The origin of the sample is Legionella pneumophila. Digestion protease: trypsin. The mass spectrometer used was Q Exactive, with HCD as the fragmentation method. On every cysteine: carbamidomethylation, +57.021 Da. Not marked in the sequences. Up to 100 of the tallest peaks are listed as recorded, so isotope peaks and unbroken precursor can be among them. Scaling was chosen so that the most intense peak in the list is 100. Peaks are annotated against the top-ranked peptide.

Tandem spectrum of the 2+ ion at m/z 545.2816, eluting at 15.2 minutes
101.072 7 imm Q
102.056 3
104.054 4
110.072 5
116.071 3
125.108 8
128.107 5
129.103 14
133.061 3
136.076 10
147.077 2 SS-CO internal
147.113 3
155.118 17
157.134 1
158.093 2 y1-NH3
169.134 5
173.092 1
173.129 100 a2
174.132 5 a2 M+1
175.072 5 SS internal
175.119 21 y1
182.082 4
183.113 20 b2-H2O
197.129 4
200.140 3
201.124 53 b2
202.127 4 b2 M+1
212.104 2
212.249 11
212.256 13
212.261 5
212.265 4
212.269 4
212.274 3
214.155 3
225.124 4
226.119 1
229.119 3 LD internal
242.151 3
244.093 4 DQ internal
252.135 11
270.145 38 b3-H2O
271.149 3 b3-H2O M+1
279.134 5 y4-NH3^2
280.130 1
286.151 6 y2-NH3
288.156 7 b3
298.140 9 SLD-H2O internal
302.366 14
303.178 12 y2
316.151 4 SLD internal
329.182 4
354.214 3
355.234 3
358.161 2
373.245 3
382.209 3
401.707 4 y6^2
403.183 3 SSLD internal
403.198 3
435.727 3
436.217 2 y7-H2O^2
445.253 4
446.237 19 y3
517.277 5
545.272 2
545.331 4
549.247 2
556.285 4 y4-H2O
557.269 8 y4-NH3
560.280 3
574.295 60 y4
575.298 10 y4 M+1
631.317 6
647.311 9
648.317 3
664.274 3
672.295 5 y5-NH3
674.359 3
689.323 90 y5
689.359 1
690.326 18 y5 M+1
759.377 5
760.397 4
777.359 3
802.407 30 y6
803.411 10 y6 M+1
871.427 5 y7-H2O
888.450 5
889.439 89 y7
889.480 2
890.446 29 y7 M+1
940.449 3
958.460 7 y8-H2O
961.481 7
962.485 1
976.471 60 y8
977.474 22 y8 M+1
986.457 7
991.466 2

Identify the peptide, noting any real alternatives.
LSSLDQE(me)QR, probability 90%

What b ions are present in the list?
b2 and b3.

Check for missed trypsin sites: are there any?
No missed cleavages.

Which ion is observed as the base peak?
At m/z 173.129 the ion is a2, which denotes the first 2 residues (LS), charge 1+, minus CO.